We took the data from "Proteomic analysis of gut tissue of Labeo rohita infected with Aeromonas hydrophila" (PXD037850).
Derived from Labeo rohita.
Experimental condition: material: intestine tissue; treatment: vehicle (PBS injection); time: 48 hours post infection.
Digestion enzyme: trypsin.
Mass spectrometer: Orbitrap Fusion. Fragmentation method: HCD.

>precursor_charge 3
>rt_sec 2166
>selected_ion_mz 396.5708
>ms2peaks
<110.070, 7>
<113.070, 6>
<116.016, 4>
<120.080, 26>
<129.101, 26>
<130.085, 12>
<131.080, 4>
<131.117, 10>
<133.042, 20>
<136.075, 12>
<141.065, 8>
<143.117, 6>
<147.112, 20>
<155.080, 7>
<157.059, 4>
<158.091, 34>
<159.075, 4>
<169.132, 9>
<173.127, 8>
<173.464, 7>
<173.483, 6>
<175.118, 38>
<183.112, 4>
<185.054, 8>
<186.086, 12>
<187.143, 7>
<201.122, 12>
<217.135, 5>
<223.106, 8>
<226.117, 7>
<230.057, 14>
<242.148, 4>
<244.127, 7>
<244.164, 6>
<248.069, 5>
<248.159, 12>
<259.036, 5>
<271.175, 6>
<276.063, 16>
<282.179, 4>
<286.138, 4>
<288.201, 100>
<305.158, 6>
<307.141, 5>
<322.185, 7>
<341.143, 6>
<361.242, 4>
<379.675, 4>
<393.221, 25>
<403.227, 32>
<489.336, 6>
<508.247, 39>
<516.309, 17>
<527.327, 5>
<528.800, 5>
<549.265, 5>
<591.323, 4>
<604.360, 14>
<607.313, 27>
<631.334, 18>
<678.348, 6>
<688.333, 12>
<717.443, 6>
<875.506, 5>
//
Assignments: 147.112 [y1+], 248.159 [y2+], 361.242 [y3+], 489.336 [y4+], 604.360 [y5+], 717.443 [y6+], 875.506 [y8+], 242.148 [b2+], 129.101 [y1-H2O+], 130.085 [y1-NH3+], 528.800 [y10-H2O++]
Shortlist:
1. IQAGTIDKLTK (confidence 90%)
Elemental formula: C52H94N14O17 | Bonds covered: 8 of 10 | Taxon: Labeo rohita | Order taken from the database: I1-Q2, G4-T5